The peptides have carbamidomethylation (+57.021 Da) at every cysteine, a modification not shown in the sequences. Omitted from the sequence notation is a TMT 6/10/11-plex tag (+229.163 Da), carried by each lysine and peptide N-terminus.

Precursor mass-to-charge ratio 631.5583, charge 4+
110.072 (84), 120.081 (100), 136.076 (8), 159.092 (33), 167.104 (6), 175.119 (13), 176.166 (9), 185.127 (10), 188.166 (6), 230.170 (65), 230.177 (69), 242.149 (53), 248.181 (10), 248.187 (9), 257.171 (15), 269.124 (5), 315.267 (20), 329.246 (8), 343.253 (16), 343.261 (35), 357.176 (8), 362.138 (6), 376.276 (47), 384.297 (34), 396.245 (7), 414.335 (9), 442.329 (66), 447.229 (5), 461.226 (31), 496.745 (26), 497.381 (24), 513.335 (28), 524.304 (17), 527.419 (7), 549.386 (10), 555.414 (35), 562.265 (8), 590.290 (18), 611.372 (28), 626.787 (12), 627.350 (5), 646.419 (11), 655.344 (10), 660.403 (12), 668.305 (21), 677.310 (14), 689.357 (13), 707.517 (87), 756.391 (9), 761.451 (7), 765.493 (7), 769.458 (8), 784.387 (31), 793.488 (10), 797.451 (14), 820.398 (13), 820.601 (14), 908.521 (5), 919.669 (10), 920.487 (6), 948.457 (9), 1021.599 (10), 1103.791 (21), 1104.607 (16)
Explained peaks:
376.276: y1 +K
513.335: y2 +H
257.171: y2 2+
660.403: y3 +F
761.451: y4 +T
908.521: y5 +F
396.245: b2 +PS(-h2o)
524.304: b3 +Q
655.344: b4 +M
784.387: b5 +E
461.226: b6 2+ +H
496.745: b7 2+ +A
562.265: b8 2+ +M
626.787: b9 2+ +E
677.310: b10 2+ +T
668.305: b10-H2O 2+
627.350: a4
756.391: a5
362.138: MET internal
110.072: H immonium
120.081: F immonium
230.170: whole tag
Plausible peptides:
* PS(-h2o)QMEHAMETMMFTFHK	85%
Modified residues: dehydration on S2
Precursor mass error: +2.2 ppm
Explained intensity: 41%
Backbone bonds with an ion: 14 of 16
Protein: Protein S100-A10 (S100A10, P60903)
Neutral mass: 2522.204 Da
Residues the ladder does not order: P1-S2

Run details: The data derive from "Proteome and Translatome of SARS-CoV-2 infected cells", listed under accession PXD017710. Source organism: Homo sapiens. Enzyme: trypsin. MS/MS on Q Exactive HF, fragmentation by HCD.